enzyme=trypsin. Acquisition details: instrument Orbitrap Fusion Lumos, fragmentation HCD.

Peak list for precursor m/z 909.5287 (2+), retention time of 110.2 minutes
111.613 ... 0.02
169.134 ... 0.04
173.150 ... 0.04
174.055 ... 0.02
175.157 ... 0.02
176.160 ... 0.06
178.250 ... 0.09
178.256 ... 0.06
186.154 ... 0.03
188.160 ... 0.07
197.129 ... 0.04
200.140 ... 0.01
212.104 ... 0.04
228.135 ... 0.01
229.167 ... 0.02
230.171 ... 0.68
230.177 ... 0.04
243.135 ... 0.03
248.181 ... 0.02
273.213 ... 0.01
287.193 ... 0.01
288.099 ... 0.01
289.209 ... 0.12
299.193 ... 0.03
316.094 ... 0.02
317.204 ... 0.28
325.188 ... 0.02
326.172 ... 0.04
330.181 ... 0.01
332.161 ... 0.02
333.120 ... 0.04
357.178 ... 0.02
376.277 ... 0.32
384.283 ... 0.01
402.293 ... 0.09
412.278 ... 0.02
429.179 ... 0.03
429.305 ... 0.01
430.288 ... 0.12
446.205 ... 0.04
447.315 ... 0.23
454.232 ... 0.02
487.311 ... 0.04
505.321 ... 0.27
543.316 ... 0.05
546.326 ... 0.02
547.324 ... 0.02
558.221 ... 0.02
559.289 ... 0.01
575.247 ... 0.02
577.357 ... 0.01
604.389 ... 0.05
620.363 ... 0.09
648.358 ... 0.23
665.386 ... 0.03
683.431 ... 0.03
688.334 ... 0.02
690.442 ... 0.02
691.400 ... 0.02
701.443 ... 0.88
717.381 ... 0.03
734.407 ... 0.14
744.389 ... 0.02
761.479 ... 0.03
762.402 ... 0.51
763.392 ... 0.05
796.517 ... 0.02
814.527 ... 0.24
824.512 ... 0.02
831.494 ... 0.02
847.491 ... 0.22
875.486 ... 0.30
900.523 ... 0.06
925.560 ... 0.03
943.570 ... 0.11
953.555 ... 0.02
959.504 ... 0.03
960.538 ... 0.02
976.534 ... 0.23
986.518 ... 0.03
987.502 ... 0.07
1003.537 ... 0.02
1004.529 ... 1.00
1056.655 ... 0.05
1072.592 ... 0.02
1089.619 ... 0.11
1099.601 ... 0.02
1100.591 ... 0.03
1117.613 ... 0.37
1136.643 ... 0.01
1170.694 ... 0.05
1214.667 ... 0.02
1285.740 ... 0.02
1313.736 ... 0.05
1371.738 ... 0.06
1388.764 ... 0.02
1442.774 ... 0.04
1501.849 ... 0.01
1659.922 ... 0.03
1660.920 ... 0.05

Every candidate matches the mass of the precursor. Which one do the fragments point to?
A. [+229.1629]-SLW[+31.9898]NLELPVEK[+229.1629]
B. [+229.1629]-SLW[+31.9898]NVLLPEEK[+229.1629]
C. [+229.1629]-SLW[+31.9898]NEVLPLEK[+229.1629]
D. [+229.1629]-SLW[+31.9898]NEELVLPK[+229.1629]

A fits best. How many b and y ions does each candidate match? 20 for A, 12 for B, 12 for C and 10 for D.

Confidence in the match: strong
Annotation: {"b6": 1004.53, "y4": 701.44, "cleaved tag": 230.17, "b4": 762.40, "b7": 1117.61, "y1": 376.28, "b5": 875.49, "b1": 317.20, "y2": 505.32, "y5": 814.53, "b3": 648.36, "a6": 976.53, "a5": 847.49, "a4": 734.41, "a1": 289.21, "b2": 430.29, "y6": 943.57, "a7": 1089.62, "a3": 620.36, "a2": 402.29, "b6-17": 987.50, "y9-17": 1371.74, "precursor-18^2": 900.52, "b9": 1313.74, "y7": 1056.66, "y3": 604.39, "y8": 1170.69, "b10": 1442.77, "y2-18": 487.31, "int. W[+31.9898]N": 333.12, "int. PV-28": 169.13, "int. LW[+31.9898]N": 446.21, "int. PV": 197.13, "int. PVE": 326.17, "y6-18": 925.56, "int. LE": 243.14, "b6-18": 986.52, "b7-17": 1100.59, "y4-18": 683.43, "int. NLE": 357.18, "b2-18": 412.28, "int. LW[+31.9898]": 332.16, "b8": 1214.67, "int. W[+31.9898]NLE": 575.25, "a9": 1285.74, "y9": 1388.76, "b4-18": 744.39, "y5-18": 796.52, "b7-18": 1099.60, "int. LW[+31.9898]NL": 559.29, "int. NL-28": 200.14, "int. NL": 228.14, "y10": 1501.85}